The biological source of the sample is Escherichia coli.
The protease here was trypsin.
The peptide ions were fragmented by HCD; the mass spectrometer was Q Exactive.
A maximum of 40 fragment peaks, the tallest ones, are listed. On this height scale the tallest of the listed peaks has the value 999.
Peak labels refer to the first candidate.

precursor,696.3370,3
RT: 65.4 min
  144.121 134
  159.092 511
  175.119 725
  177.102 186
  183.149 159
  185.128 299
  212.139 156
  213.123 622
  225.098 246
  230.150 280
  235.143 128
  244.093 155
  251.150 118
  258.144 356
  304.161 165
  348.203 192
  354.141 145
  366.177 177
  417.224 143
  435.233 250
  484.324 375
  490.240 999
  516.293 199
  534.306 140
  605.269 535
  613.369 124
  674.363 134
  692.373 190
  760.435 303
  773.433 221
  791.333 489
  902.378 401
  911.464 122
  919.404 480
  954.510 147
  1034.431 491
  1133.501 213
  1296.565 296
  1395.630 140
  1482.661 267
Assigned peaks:
y1 +R	175.119
y2 +E	304.161
y3 +W	490.240
y4 +D	605.269
y6 +QW	919.404
y7 +D	1034.431
y8 +V	1133.501
y9 +Y	1296.565
y10 +V	1395.630
y11 +S	1482.661
b2 +[Carbamidomethyl]-LS	258.144
b6	692.373
b8 +VY	954.510
y6-17	902.378
b6-18	674.363
b7-18	773.433
a2	230.150
int HS	225.098
int DQ	244.093
int LH	251.150
int PLH	348.203
int SPLH	435.233
int PLHSV	534.306
Imm-W	159.092
Peptide: [Carbamidomethyl]-LSPLHSVYVDQWDWER
Chance of being right: 0.70
Not ruled out: something else 0.30
Precursor neutral mass: 2085.989 Da